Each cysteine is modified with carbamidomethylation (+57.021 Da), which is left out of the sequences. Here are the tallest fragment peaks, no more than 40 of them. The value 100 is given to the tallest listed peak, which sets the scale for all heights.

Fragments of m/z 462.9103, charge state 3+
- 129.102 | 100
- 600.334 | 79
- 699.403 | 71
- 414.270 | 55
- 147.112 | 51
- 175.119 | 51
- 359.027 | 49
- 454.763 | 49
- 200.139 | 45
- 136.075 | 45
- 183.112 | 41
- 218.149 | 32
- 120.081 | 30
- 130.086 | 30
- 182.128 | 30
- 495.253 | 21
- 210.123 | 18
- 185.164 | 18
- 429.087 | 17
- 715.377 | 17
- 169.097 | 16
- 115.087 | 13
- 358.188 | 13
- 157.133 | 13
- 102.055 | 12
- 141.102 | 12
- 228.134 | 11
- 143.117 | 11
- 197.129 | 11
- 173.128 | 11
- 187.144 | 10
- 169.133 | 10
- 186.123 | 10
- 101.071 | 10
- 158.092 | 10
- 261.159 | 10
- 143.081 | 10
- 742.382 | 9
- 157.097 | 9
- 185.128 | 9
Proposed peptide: TSPATITPEDAKR [60%]; another sequence or form [40%]
Fragment annotation: 102.055 [E immonium]; 158.092 [y1-NH3]; 175.119 [y1]; 358.188 [y6++]; 715.377 [y6]

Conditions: Experimental condition: organism: Homo sapiens; material: dental calculus; extract: EDTA demineralization, FASP tryptic digest. For digestion, trypsin was used. The peptides were measured on Q Exactive HF.